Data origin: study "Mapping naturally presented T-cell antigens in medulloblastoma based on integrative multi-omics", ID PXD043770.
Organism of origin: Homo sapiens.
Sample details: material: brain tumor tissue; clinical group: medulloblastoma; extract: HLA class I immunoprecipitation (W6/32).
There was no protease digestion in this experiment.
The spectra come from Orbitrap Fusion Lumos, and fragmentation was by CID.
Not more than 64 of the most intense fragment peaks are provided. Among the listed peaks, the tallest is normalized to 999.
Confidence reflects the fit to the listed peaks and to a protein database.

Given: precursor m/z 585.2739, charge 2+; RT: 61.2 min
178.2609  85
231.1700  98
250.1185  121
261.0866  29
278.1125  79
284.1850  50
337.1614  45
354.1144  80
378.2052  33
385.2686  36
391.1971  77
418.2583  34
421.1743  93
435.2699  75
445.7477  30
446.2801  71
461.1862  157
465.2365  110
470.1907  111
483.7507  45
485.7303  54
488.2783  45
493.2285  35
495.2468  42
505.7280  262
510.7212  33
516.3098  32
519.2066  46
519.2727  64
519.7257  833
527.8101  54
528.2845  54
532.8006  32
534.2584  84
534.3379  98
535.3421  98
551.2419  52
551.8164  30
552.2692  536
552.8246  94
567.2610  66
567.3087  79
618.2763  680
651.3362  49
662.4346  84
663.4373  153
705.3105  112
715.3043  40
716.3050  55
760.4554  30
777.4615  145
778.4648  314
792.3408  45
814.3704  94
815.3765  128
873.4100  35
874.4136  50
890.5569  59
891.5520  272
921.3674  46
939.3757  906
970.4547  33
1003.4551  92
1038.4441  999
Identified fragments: 231.1700 y2; 378.2052 y3; 421.1743 int(VSSM[+15.9949]); 465.2365 y4; 519.2066 b4; 534.2584 y5-H2O; 552.2692 y5; 618.2763 b5; 651.3362 y6; 705.3105 b6; 792.3408 b7; 921.3674 b8-H2O; 939.3757 b8; 1038.4441 b9
Possible sequences: {"YPEEVSSM[+15.9949]VL": "98%"}
Formula: C51H80N10O19S; Precursor mass error: +0.9 ppm; Matched intensity: 45%; Cleavages seen: 6 of 9; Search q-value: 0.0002; Taxon: Homo sapiens; Measured neutral mass: 1168.533 Da
Probably mixed in: NYIDKVRFL/2 at m/z 584.33, with 278.1125 b2; 391.1971 b3; 435.2699 y3; 534.3379 y4; 662.4346 y5; 777.4615 y6